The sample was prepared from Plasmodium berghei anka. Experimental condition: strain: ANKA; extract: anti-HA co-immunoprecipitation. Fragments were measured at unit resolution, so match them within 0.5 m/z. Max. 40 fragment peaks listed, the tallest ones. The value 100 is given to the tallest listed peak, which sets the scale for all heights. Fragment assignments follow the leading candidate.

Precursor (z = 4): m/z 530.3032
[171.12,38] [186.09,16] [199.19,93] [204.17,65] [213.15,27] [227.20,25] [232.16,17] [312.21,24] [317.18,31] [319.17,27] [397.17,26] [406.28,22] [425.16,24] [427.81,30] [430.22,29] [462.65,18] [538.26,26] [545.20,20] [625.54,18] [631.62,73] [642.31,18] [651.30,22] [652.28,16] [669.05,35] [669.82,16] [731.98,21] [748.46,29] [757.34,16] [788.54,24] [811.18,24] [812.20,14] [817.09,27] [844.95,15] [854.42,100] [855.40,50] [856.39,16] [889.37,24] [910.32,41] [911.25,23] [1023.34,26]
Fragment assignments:
m/z 204.17: y2 +GK
m/z 317.18: y3 +L
m/z 430.22: y4 +L
m/z 642.31: y6 +VI
m/z 757.34: y7 +D
m/z 854.42: y8 +P
m/z 427.81: y8^2+
m/z 748.46: y13^2+
m/z 817.09: y14^2+ +H
m/z 545.20: y14^3+
m/z 631.62: y16^3+ +C(cam)V
m/z 669.05: y17^3+ +L
m/z 227.20: b2 +LL
m/z 312.21: b5^2+ +C(cam)VH
m/z 788.54: b13^2+
m/z 844.95: b14^2+ +I
m/z 186.09: y2-H2O
m/z 199.19: a2
m/z 855.40: y8 13C
Interpretation: LLC(cam)VHHYNVKPDVILLGK, probability 99%
Molecular formula: C98H160N26O24S | Theoretical neutral mass: 2117.1820 Da | Intensity explained: 60% | Cleavages seen: 11 of 17 | Order taken from the database: C3-V4, H6-K10, G17-K18